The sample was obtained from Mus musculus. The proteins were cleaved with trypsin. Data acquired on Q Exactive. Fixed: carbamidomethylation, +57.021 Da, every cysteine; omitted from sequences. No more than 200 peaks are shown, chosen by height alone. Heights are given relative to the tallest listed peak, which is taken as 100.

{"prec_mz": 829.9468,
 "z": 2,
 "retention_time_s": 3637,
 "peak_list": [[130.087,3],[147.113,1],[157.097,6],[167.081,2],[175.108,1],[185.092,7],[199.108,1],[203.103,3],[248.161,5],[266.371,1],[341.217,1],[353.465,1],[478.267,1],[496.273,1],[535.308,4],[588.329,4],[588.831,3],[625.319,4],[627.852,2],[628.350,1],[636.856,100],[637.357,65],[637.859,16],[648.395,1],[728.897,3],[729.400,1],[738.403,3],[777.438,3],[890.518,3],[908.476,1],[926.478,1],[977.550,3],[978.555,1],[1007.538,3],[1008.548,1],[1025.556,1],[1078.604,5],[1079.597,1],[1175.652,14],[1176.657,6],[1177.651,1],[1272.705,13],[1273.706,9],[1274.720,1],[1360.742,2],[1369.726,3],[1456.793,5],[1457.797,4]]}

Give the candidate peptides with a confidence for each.
TTPSPPTSLEITSVTK
Probability: 99%

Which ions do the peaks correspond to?
130.087 -> y(1)-NH3, 147.113 -> y(1), 175.108 -> a(2), 185.092 -> b(2)-H2O, 199.108 -> internal TP, 203.103 -> b(2), 248.161 -> y(2), 496.273 -> internal PPTSL, 535.308 -> y(5), 588.329 -> y(11) 2+, 588.831 -> y(11) 2+ 13C, 625.319 -> internal PPTSLE, 627.852 -> y(12)-H2O 2+, 628.350 -> y(12)-H2O 2+ 13C, 636.856 -> y(12) 2+, 637.357 -> y(12) 2+ 13C, 637.859 -> y(12) 2+ 13C2, 648.395 -> y(6), 728.897 -> y(14) 2+, 729.400 -> y(14) 2+ 13C, 777.438 -> y(7), 890.518 -> y(8), 977.550 -> y(9), 978.555 -> y(9) 13C, 1078.604 -> y(10), 1175.652 -> y(11), 1176.657 -> y(11) 13C, 1177.651 -> y(11) 13C2, 1272.705 -> y(12), 1273.706 -> y(12) 13C, 1274.720 -> y(12) 13C2, 1456.793 -> y(14), 1457.797 -> y(14) 13C

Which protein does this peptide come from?
Titin (Ttn, A2ASS6), residues 27770 to 27785.

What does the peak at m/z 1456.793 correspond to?
mz=1456.793; ion=y(14); description=the last 14 residues (PSPPTSLEITSVTK), charge 1+